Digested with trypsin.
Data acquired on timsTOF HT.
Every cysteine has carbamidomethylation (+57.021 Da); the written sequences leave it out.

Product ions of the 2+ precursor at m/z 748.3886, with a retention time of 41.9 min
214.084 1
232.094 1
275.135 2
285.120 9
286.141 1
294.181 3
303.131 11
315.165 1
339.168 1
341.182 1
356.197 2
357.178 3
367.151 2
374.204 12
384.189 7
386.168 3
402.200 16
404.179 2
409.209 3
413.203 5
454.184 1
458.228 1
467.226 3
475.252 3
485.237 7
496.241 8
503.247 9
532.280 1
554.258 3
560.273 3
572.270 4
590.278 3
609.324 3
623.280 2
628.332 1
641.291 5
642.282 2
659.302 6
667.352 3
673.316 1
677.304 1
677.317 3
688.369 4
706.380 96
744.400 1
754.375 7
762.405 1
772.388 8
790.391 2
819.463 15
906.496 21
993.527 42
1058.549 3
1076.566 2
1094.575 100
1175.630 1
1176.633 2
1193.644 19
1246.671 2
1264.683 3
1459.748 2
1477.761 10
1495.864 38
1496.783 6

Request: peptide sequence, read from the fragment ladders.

The 2+ precursor at m/z 748.3886 corresponds to a neutral mass of 1494.763 Da.

From the C-terminus, the y series, with water plus one proton (19.018) as its origin:
y2 294.181: +275.163 = a gap that may be F + K (this step gives no order)
y3 409.209: +115.028 = D
y4 496.241: +87.032 = S
y5 609.324: +113.083 = L/I
y6 706.380: +97.056 = P
y7 819.463: +113.083 = L/I
y8 906.496: +87.033 = S
y9 993.527: +87.031 = S
y10 1094.575: +101.048 = T
y11 1193.644: +99.069 = V
y12 1264.683: +71.039 = A
Difference between MH+ and the last y ion: 231.09 = a gap that may be A + C(+57.02) (this step gives no order)

b ladder, read from the N-terminal end, beginning with a proton (1.007):
b? 232.094: +231.087 = a gap that may be A + C(+57.02) (this step gives no order)
b? 303.131: +71.037 = A
b? 402.200: +99.069 = V
b? 503.247: +101.047 = T
b? 590.278: +87.031 = S
b? 790.391: +200.113 = a gap that may be L/I + S, or T + V (this step gives no order)

So far the sequence reads <231.087>AVTSSLPLSD<275.163>, with masses in place of the unread parts. I and L are not distinguished.

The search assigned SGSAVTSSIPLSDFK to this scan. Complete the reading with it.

SGS accounts for the 231.087 gap (calc. 231.086).
FK accounts for the 275.163 gap (calc. 275.163).
Peptide mass: 1494.757 Da (calculated).

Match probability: 0.99
Matched peaks: y2 = 294.181, y3 = 409.209, y4 = 496.241, y5 = 609.324, y6 = 706.380, y7 = 819.463, y8 = 906.496, y9 = 993.527, y10 = 1094.575, y11 = 1193.644, y12 = 1264.683, b3 = 232.094, b4 = 303.131, b5 = 402.200, b6 = 503.247, b7 = 590.278, b9 = 790.391, y6-H2O = 688.369, y10-H2O = 1076.566, y11-H2O = 1175.630, y12-H2O = 1246.671, y13-H2O++ = 667.352, b3-H2O = 214.084, b4-H2O = 285.120, b5-H2O = 384.189, b6-H2O = 485.237, b7-H2O = 572.270, b8-H2O = 659.302, b9-H2O = 772.388, a4 = 275.135, a5 = 374.204, a6 = 475.252, a9 = 762.405, internal-GSAV = 315.165, internal-PLSD = 413.203, internal-PLSDF = 560.273